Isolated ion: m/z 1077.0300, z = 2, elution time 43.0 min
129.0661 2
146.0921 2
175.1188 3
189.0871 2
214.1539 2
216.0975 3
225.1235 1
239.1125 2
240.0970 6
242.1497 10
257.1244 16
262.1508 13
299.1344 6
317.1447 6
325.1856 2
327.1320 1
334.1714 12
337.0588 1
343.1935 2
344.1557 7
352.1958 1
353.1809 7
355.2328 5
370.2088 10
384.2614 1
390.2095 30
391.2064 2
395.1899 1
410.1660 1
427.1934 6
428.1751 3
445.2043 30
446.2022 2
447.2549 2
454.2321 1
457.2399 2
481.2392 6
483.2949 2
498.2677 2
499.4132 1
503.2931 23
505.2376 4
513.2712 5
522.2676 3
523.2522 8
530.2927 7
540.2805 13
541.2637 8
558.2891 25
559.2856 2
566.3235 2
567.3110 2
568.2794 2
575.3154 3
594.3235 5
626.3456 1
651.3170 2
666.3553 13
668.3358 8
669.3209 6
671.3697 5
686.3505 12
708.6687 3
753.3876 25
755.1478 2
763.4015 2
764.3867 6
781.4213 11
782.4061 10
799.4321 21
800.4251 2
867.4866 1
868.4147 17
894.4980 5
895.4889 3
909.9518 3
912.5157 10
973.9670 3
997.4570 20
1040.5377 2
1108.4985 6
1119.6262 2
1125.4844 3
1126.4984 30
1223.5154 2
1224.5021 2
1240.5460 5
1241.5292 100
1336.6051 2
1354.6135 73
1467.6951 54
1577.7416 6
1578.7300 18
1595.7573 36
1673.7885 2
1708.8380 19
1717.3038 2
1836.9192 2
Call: TSQQLQLIDEQ[Deamidated]DSYIQSR
Probability correct: 0.90
Calculated mass: 2152.0284 Da; Cleavages seen: 16 of 17; Organism: Homo sapiens; Observed mass: 2152.045 Da
Fragment assignments:
ion	m/z
y1	175.1188
b2	189.0871
int(QL-CO)	214.1539
int(SQ)	216.0975
int(QL)	242.1497
int(QQ)	257.1244
y2	262.1508
b3-H2O	299.1344
b3	317.1447
int(SQQ)	344.1557
int(LQL)	355.2328
int(QQL)	370.2088
y3	390.2095
b4-H2O	427.1934
b4-NH3	428.1751
b4	445.2043
int(SQQL)	457.2399
int(QLQL)	483.2949
int(QQLQ)	498.2677
y4	503.2931
a5	530.2927
b5-H2O	540.2805
b5-NH3	541.2637
b5	558.2891
y5	666.3553
b6-H2O	668.3358
b6-NH3	669.3209
b6	686.3505
y6	753.3876
b7-H2O	781.4213
b7-NH3	782.4061
b7	799.4321
y7	868.4147
b8-H2O	894.4980
b8-NH3	895.4889
y15-H2O++	909.9518
b8	912.5157
y16-H2O++	973.9670
y8	997.4570
y9-H2O	1108.4985
y9	1126.4984
y10-H2O	1223.5154
y10-NH3	1224.5021
y10	1241.5292
y11-H2O	1336.6051
y11	1354.6135
y12	1467.6951
y13-H2O	1577.7416
y13-NH3	1578.7300
y13	1595.7573
y14	1708.8380

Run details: The biological source of the sample is Homo sapiens. Digestion was done with trypsin. Which fragmentation method? HCD.